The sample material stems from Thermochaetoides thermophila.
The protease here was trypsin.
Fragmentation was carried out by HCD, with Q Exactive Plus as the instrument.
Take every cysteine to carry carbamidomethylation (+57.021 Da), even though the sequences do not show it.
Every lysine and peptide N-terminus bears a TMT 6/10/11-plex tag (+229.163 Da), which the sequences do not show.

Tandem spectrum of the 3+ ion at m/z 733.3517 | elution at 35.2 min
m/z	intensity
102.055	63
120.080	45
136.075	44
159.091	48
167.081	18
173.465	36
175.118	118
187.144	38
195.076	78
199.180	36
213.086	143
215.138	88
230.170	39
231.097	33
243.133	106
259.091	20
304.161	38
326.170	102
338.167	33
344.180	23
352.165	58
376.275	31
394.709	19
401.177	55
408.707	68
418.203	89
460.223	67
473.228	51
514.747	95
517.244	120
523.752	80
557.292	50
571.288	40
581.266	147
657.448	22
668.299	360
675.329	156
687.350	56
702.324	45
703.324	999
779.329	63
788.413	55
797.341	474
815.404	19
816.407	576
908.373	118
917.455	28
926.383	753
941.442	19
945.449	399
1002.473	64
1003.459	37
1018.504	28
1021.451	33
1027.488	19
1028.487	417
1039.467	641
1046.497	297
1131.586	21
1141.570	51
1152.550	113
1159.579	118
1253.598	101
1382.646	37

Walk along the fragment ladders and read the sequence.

For precursor m/z 733.3517 and charge 3+: neutral mass 2197.033 Da.

From the C-terminus, the y series, with water plus one proton (19.018) as its origin:
y1 175.118: +156.100 = R
y2 304.161: +129.043 = E
y3 418.203: +114.042 = N
y4 581.266: +163.063 = Y
y5 668.299: +87.033 = S
y6 797.341: +129.042 = E
y7 926.383: +129.042 = E
y8 1039.467: +113.084 = L/I
y9 1152.550: +113.083 = L/I
y10 1253.598: +101.048 = T
y11 1382.646: +129.048 = E
What remains between the final y ion and the whole peptide (MH+)? 815.39 = an unread stretch

We read the b series from the N-terminus, starting from a proton (1.007):
b2 460.223: +459.216 = a mass that would fit D + D, after taking off the terminal +229.16
b3 517.244: +57.021 = G
b4 703.324: +186.080 = W
b5 816.407: +113.083 = L/I
b6 945.449: +129.042 = E
b7 1046.497: +101.048 = T
b8 1159.579: +113.082 = L/I

From these steps alone: <gap 459.216>GWLETLLEESYNER. Mass does not tell L from I, so L stands for either.

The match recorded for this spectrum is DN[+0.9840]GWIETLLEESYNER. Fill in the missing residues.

459.216: [+229.1629]-DN[+0.9840], 459.217 by calculation
Whole peptide: calculated 2197.038 Da, measured 2197.033.

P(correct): 0.98
Fragment assignments:
102.055,imm E
136.075,imm Y
159.091,imm W
175.118,y1
187.144,internal TL-CO
213.086,internal ET-H2O
215.138,internal TL
230.170,cleaved tag
231.097,internal ET
243.133,internal IE
259.091,internal EE
304.161,y2
326.170,internal IET-H2O
344.180,internal IET
401.177,y3-NH3
418.203,y3
460.223,b2
517.244,b3
581.266,y4
668.299,y5
675.329,a4
703.324,b4
779.329,y6-H2O
788.413,a5
797.341,y6
816.407,b5
908.373,y7-H2O
917.455,a6
926.383,y7
945.449,b6
1018.504,a7
1021.451,y8-H2O
1028.487,b7-H2O
1039.467,y8
1046.497,b7
1131.586,a8
1141.570,b8-H2O
1152.550,y9
1159.579,b8
1253.598,y10
1382.646,y11